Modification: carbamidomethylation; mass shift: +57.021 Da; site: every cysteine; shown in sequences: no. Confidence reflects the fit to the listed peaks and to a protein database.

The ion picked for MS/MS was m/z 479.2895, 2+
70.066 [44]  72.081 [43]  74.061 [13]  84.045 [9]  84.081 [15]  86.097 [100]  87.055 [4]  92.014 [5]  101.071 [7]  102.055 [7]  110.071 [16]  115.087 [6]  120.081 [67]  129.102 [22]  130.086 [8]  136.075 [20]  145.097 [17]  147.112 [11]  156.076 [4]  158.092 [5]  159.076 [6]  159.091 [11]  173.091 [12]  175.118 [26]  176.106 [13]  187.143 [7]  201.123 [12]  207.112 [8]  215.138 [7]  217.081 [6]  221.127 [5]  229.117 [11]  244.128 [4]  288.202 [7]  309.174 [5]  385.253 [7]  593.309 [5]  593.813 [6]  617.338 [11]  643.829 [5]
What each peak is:
- a1, 74.061
- E-H2O immonium, 84.045
- L/I immonium, 86.097
- E immonium, 102.055
- a2, 145.097
- y1-NH3, 158.092
- b2, 173.091
- y1, 175.118
- b3, 244.128
- y2, 288.202
Candidate sequences:
* TAAAIELLR [99%]
Error: -1.1 ppm
Intensity explained: 33%
Neutral mass: 956.564 Da

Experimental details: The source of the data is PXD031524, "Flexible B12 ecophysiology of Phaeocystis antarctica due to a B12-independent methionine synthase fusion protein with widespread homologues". The sample originates from Phaeocystis antarctica. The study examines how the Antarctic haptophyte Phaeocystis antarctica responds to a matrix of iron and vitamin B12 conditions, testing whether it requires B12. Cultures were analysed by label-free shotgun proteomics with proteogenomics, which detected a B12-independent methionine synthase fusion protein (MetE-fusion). Proteolysis was carried out with trypsin. Analysis was carried out on Q Exactive.